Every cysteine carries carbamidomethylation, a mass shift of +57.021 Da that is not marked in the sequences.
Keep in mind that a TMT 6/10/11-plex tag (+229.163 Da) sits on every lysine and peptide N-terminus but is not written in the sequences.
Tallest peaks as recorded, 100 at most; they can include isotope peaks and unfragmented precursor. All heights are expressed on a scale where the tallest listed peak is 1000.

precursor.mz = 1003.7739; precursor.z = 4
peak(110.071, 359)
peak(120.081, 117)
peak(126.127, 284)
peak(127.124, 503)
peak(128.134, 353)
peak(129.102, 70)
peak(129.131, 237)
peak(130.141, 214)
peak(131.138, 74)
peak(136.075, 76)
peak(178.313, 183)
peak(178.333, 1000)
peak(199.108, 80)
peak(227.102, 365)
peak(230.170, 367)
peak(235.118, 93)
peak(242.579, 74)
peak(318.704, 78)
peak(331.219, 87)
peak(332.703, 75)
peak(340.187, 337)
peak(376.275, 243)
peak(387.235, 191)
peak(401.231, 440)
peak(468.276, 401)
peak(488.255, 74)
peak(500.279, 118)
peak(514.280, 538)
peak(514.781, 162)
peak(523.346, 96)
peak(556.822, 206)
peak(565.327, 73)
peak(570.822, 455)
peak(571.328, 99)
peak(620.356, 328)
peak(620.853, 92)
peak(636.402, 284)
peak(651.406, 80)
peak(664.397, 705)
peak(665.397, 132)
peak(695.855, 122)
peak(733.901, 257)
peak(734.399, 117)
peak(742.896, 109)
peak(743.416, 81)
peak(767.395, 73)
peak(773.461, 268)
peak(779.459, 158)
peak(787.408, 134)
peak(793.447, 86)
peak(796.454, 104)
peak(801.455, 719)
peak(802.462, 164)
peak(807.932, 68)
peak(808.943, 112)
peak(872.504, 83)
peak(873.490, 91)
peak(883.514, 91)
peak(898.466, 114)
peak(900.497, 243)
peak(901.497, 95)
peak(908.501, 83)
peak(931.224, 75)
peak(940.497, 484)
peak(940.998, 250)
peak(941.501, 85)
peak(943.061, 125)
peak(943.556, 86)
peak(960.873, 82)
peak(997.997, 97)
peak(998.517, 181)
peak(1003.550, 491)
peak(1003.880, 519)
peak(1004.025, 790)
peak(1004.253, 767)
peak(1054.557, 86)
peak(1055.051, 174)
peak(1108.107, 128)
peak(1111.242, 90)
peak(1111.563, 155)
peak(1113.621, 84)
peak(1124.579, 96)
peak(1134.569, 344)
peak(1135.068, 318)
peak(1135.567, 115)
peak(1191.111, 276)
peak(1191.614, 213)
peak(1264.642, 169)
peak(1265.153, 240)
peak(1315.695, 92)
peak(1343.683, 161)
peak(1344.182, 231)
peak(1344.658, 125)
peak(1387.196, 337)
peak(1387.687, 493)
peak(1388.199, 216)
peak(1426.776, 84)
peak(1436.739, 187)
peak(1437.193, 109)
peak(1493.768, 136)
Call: THPVHPELVSGTFLCLDCQTVIRDVEQQFK
ID confidence: firm
Not ruled out: none
Monoisotopic mass: 4011.0752 Da
Precursor mass error: -2.2 ppm
Explained intensity: 65%
Cleavages seen: 21 of 29
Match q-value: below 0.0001
From protein: DNA replication licensing factor MCM6 (MCM6, Q14566)
Residues the ladder does not order: P6-E7, G11-T12, C18-Q19, T20-V25
Ion assignments: 376.275 y_1; 523.346 y_2; 651.406 y_3; 779.459 y_4; 908.501 y_5; 796.454 y_11++; 940.497 y_13++; 997.997 y_14++; 1054.557 y_15++; 1134.569 y_16++; 1191.111 y_17++; 1264.642 y_18++; 1343.683 y_20++; 1387.196 y_21++; 1436.739 y_22++; 331.219 b_1; 468.276 b_2; 565.327 b_3; 664.397 b_4; 332.703 b_4++; 801.455 b_5; 401.231 b_5++; 514.280 b_7++; 570.822 b_8++; 620.356 b_9++; 742.896 b_12++; 733.901 b_12-H2O++; 636.402 a_4; 773.461 a_5; 199.108 internal-PE-CO; 227.102 internal-PE; 235.118 internal-HP; 340.187 internal-PEL; 110.071 imm(H); 120.081 imm(F); 230.170 whole tag; 126.127 reporter ion; 127.124 reporter ion; 128.134 reporter ion; 129.131 reporter ion; 130.141 reporter ion; 131.138 reporter ion; 514.781 b_7++ M+1; 571.328 b_8++ M+1; 620.853 b_9++ M+1; 665.397 b_4 M+1; 734.399 b_12-H2O++ M+1; 802.462 b_5 M+1; 940.998 y_13++ M+1; 941.501 y_13++ M+2; 1055.051 y_15++ M+1; 1135.068 y_16++ M+1; 1135.567 y_16++ M+2; 1191.614 y_17++ M+1; 1265.153 y_18++ M+1; 1344.182 y_20++ M+1; 1387.687 y_21++ M+1; 1388.199 y_21++ M+2

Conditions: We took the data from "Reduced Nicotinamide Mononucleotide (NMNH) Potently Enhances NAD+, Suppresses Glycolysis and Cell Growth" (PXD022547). Taxon: Homo sapiens. Recorded for this sample: material: cultured cells. Digestion protease: trypsin. MS/MS on Orbitrap Fusion Lumos, fragmentation by HCD.